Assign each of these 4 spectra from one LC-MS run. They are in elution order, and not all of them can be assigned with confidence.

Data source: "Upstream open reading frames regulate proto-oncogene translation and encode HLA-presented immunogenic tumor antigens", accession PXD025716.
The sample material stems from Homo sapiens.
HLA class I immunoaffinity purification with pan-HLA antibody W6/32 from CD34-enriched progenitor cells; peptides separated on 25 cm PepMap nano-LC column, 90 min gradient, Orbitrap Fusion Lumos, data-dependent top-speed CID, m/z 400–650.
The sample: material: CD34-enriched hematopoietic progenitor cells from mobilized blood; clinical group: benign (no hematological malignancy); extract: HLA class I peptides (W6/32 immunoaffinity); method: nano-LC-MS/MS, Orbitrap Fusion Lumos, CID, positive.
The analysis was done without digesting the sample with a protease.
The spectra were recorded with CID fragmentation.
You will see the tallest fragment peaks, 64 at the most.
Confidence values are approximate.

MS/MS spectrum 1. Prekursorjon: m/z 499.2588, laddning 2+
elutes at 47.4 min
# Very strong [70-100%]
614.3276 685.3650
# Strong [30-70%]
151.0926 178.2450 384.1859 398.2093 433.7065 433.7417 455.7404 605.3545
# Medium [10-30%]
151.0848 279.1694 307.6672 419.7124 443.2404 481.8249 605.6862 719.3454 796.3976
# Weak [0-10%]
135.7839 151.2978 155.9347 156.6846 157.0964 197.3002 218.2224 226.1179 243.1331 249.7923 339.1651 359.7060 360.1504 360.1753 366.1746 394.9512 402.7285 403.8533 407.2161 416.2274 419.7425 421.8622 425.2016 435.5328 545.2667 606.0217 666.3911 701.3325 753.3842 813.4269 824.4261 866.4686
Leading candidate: SPQAPTHFL, confident
Calculated monoisotopic mass: 996.5029 Da; Backbone bonds with an ion: 7 of 8; From protein: Adenosine 5'-monophosphoramidase HINT1 (HINT1, P49773); Stretches of unproven order: P5-T6
Explained peaks: 614.33 y5, 685.37 y6, 398.21 y7-H2O++, 384.19 b4, 433.71 b8++, 455.74 y8++, 307.67 y5++, 796.40 y7-NH3, 719.35 b7, 279.17 y2, 360.18 b7++, 366.17 b4-H2O, 407.22 y7++, 416.23 y3, 813.43 y7, 701.33 b7-H2O, 157.10 a2, 226.12 int(PQ)

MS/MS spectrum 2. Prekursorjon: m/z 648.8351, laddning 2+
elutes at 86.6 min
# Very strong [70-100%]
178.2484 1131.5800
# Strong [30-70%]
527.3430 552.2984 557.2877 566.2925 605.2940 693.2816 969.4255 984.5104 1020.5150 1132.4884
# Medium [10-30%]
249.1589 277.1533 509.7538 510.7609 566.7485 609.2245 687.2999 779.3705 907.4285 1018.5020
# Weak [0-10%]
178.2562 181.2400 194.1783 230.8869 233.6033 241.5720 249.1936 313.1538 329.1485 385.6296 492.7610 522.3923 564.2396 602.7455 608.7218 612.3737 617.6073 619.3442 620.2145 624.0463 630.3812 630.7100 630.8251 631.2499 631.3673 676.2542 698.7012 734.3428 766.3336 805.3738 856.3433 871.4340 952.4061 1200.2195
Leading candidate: LYIQTDHLFF, confident
Calculated monoisotopic mass: 1295.6550 Da; Backbone bonds with an ion: 7 of 9; From protein: Disintegrin and metalloproteinase domain-containing protein 10 (ADAM10, O14672); Stretches of unproven order: L1-Y2, D6-H7
Explained peaks: 1131.58 b9, 566.29 b9++, 1020.52 y8, 984.51 b8, 557.29 b9-H2O++, 249.16 a2, 779.37 y6, 510.76 y8++, 907.43 y7, 277.15 b2, 313.15 y2, 619.34 b5, 871.43 b7, 492.76 b8++
Further peaks fit a co-eluting peptide: NYSGAAEYLYF, charge 2, m/z 649.29; its peaks: 329.15 y2, 564.24 b6, 605.29 y4, 693.28 b7, 734.34 y5, 805.37 y6, 856.34 b8, 969.43 b9, 1132.49 b10

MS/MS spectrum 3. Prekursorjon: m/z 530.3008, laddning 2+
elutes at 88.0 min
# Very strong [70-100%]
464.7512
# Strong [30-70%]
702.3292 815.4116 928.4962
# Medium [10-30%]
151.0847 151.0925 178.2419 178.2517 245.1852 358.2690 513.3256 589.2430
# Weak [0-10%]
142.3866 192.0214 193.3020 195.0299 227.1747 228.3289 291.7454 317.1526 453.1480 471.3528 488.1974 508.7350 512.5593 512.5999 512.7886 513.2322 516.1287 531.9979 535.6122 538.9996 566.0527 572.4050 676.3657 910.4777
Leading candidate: TEQETLLLL, likely / SDEKELILL, unlikely
Another sequence also explains some of the peaks.
Explained peaks (best match): 928.50 b8, 815.41 b7, 702.33 b6, 358.27 y3, 245.19 y2, 589.24 b5, 227.17 y2-H2O, 471.35 y4, 488.20 b4, 572.41 y5, 910.48 b8-H2O

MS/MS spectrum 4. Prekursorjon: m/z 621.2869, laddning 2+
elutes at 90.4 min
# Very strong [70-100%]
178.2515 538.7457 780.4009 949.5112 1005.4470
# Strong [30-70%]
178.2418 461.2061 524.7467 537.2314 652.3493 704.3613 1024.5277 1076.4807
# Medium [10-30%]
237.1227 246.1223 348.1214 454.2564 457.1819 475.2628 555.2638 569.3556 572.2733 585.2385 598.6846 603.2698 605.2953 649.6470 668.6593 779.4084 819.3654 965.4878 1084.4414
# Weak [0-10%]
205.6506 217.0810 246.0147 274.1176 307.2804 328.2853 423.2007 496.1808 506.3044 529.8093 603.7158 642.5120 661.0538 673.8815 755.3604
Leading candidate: M(+15.99)EWDKIWAF, confident
Calculated monoisotopic mass: 1240.5587 Da; Backbone bonds with an ion: 5 of 8; From protein: Bifunctional glutamate/proline--tRNA ligase (EPRS1, P07814); Stretches of unproven order: M1-E2, D4-I6
Explained peaks: 538.75 b8++, 1005.45 b7, 1076.48 b8, 819.37 b6, 237.12 y2, 965.49 y7, 779.41 y6, 423.20 y3